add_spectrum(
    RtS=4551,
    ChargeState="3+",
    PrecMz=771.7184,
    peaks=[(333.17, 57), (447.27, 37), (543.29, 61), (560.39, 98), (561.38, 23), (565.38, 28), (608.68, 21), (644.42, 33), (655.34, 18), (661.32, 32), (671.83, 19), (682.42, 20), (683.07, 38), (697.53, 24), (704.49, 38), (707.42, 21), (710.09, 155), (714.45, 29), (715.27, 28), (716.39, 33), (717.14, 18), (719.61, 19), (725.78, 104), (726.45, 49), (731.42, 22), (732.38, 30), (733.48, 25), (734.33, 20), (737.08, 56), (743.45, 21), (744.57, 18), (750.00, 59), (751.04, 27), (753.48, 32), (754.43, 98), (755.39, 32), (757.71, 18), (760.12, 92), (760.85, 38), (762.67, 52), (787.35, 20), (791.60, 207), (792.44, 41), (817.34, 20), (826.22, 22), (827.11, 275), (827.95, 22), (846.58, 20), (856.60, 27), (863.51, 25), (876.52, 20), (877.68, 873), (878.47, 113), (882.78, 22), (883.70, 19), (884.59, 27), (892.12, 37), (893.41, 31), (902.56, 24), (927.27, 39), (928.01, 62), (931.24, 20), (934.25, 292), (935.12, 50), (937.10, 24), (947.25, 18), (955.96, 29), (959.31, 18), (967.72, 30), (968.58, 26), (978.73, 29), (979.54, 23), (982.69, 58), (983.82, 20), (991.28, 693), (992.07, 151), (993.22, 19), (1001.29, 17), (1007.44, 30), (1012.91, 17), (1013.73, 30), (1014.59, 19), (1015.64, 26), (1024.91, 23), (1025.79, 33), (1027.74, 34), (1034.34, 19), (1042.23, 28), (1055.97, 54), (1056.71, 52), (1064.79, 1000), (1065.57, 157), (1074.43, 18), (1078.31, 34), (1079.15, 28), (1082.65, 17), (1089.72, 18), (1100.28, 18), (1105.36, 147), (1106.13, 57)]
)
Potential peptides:
#1 NAFNITAMSFSPEEIADSIKK | 0.99
Modified residues: none; Molecular formula: C102H161N25O34S; Calculated monoisotopic mass: 2312.1358 Da; Explained intensity: 56%; Cleavages seen: 6 of 20; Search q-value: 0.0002; Source protein: L-threonine 3-dehydrogenase (CD630_17920, Q187A2); Position in protein: 237-257; Species: Clostridioides difficile; Precursor neutral mass: 2312.133 Da; Order taken from the database: N1-A2, T6-A7, S9-K21
Fragment annotation:
333.17,b3
447.27,b4
560.39,b5
561.38,b5 isotope
710.09,y19^3+
725.78,y13^2+
732.38,b7
791.60,y14^2+
827.11,y15^2+ or b15^2+
863.51,b8
877.68,y16^2+
934.25,y17^2+
991.28,y18^2+
1064.79,y19^2+

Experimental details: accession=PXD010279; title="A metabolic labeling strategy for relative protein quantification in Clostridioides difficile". Species of origin: Clostridioides difficile 630. Protease used: trypsin. Spectra from LTQ Orbitrap Velos, fragmentation method CID. The fragment scans are low resolution (about ±0.5 m/z).